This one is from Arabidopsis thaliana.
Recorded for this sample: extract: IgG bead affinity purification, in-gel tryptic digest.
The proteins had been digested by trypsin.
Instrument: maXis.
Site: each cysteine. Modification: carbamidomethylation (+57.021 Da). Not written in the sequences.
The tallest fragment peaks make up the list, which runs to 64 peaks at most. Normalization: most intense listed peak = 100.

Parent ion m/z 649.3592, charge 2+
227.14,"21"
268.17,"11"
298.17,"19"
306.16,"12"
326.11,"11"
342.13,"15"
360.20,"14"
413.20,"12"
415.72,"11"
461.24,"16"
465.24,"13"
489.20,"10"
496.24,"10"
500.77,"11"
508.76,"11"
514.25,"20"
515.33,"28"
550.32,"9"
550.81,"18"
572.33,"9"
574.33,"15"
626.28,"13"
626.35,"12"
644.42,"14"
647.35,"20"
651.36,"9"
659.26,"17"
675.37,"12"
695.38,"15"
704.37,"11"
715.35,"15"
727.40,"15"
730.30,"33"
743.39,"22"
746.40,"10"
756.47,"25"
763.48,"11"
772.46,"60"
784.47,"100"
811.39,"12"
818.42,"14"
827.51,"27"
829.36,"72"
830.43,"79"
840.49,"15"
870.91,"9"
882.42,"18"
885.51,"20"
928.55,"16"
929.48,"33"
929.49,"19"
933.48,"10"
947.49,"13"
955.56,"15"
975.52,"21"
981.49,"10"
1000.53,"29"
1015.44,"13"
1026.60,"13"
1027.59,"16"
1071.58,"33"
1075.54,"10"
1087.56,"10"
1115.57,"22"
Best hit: (ac)-LAADTPLLTGQR
Assignment confidence: fairly high, 85%
Modified residues: acetylation on the N-terminus
Monoisotopic mass: 1296.7038 Da
Share of listed intensity explained: 25%
Backbone bonds with an ion: 7 of 11
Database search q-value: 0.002
Measured neutral mass: 1296.704 Da
Ions assigned:
ion	m/z
y7	784.47
y10	1071.58
y9	1000.53
b2	227.14
y8	885.51
b5	514.25
b3	298.17
y4	461.24
y5	574.33
y3	360.20
b4	413.20
y9²⁺	500.77
b5-H2O	496.24